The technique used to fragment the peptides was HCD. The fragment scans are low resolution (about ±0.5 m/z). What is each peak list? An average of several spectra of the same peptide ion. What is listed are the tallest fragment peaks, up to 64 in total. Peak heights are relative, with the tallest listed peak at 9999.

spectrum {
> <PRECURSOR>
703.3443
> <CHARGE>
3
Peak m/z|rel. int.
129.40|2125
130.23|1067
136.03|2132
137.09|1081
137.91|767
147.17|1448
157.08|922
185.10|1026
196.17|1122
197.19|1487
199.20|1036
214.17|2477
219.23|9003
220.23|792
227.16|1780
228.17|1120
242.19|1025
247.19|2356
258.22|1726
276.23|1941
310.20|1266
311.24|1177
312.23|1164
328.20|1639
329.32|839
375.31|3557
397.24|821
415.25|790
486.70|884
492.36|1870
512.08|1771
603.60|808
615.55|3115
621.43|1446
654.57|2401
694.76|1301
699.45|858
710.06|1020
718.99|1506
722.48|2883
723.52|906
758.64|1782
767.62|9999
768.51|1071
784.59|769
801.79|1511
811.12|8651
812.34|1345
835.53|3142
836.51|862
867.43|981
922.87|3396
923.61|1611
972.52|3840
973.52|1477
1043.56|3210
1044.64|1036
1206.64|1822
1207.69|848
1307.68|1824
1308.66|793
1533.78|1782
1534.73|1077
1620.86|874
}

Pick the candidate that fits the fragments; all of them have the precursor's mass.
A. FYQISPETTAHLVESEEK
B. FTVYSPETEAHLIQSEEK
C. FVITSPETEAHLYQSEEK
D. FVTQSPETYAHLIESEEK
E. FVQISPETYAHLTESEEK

The answer is E, FVQISPETYAHLTESEEK. In terms of matched b and y ions, the counts are 7 for A, 4 for B, 5 for C, 6 for D and 23 for E.

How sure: 99%
Assigned peaks: [(136.03, "Imm-Y"), (147.17, "y1"), (219.23, "a2"), (247.19, "b2"), (258.22, "y2-H2O"), (276.23, "y2"), (375.31, "b3"), (486.70, "y8++"), (492.36, "y4"), (512.08, "y13+++"), (621.43, "y5"), (654.57, "y11++ or y17+++"), (710.06, "y12-H2O++"), (718.99, "y12++"), (722.48, "y6"), (723.52, "y6 isotope"), (758.64, "y13-H2O++"), (767.62, "y13++"), (784.59, "b7-NH3"), (811.12, "y14++"), (835.53, "y7"), (836.51, "y7 isotope"), (867.43, "y15++"), (972.52, "y8"), (973.52, "y8 isotope"), (1043.56, "y9"), (1044.64, "y9 isotope"), (1206.64, "y10"), (1207.69, "y10 isotope"), (1307.68, "y11"), (1308.66, "y11 isotope"), (1533.78, "y13"), (1534.73, "y13 isotope"), (1620.86, "y14")]